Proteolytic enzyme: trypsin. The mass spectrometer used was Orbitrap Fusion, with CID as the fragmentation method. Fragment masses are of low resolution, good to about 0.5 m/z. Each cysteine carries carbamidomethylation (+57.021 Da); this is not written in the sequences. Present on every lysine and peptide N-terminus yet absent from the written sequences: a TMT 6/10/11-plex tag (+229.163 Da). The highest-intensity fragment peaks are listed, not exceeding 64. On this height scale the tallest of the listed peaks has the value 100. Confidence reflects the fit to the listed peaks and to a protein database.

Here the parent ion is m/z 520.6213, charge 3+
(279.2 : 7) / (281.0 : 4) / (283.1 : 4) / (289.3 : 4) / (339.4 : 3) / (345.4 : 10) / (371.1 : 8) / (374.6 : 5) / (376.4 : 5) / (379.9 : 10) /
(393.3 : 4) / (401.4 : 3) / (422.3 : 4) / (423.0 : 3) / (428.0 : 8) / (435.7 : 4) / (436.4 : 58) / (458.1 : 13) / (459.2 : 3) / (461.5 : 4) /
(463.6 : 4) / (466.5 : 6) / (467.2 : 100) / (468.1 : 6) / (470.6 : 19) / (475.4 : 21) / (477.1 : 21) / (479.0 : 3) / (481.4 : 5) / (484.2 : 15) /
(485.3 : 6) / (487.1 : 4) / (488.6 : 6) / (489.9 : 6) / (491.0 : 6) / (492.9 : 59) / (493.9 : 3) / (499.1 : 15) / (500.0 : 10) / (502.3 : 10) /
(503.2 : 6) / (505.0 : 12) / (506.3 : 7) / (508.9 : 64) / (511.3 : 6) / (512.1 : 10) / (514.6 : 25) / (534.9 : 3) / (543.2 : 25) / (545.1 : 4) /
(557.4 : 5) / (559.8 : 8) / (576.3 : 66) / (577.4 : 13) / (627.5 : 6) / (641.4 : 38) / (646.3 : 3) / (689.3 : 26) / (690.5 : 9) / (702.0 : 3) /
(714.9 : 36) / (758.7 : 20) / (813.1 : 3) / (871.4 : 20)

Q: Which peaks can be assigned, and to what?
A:
m/z 475.4: y3
m/z 576.3: y4
m/z 689.3: y5
m/z 345.4: y5²⁺
m/z 502.3: y8²⁺
m/z 557.4: b3
m/z 379.9: b5²⁺
m/z 871.4: b6
m/z 436.4: b6²⁺
m/z 492.9: b7²⁺
m/z 543.2: b8²⁺
m/z 458.1: y3-NH3
m/z 514.6: precursor-H2O³⁺
m/z 459.2: y3-NH3 13C
m/z 577.4: y4 13C

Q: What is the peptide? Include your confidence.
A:
1. NVNSNLITWNR - very high

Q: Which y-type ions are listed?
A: y3, y4, y5 and y8.